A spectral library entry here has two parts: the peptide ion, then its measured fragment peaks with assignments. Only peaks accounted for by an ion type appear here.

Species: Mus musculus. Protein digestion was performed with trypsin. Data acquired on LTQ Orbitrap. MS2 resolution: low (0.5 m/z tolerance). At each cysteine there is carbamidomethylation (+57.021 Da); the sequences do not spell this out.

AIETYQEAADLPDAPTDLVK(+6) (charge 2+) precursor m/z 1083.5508
(961.6,1.00) y9
(1205.4,0.47) b11
(1187.4,0.17) b11-H2O
(678.4,0.16) y6
(1189.6,0.16) y11
(1488.6,0.11) b14
(1260.7,0.09) y12
(977.3,0.08) b9
(749.3,0.07) y7
(1206.4,0.07) b11 isotope
(962.6,0.06) y9 isotope
(960.4,0.06) b9-NH3
(959.3,0.05) b9-H2O
(1056.4,0.05) y10-H2O
(864.4,0.05) y8
(906.3,0.04) b8
(1331.6,0.04) y13
(1470.5,0.03) b14-H2O
(1588.8,0.03) y15
(1489.6,0.02) b14 isotope
(835.4,0.02) b7
(991.4,0.02) y18++
(888.4,0.02) b8-H2O
(660.4,0.02) y6-H2O
(1092.4,0.02) b10
(560.2,0.02) b5-H2O
Chance of being right: 99%

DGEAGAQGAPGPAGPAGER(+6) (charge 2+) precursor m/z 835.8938
(914.5,1.00) y10
(757.3,0.34) b9
(592.3,0.16) y6
(739.3,0.15) b9-H2O
(1042.5,0.09) y12
(985.5,0.07) y11
(1079.6,0.05) b13
(817.5,0.04) y9
(1170.5,0.04) y13
(611.3,0.04) b7-H2O
(760.6,0.04) y8
(911.2,0.03) b11
(854.4,0.03) b10
(668.3,0.02) b8-H2O
(685.5,0.02) y16++
(483.1,0.02) b6-H2O
Chance of being right: 99%

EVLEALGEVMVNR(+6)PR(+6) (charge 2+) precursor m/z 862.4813
(853.5,1.00) prec-H2O++
(627.3,0.23) a6 or y11++
(798.0,0.15) y14++
(1052.6,0.11) y9-NH3
(767.5,0.06) y6-NH3
(883.6,0.06) y7
(1069.5,0.05) y9
(1165.7,0.05) y10-NH3
(748.4,0.04) y13++
(1446.8,0.03) b13
(784.5,0.03) y6
(1236.7,0.03) y11-NH3
(636.3,0.03) y5-NH3
(442.4,0.03) y7++
(591.9,0.02) y10++
(524.1,0.02) b5-H2O
(841.5,0.02) b8
(535.4,0.02) y9++
(1166.8,0.02) y10-NH3 isotope
(1447.9,0.01) b13 isotope
Chance of being right: 99%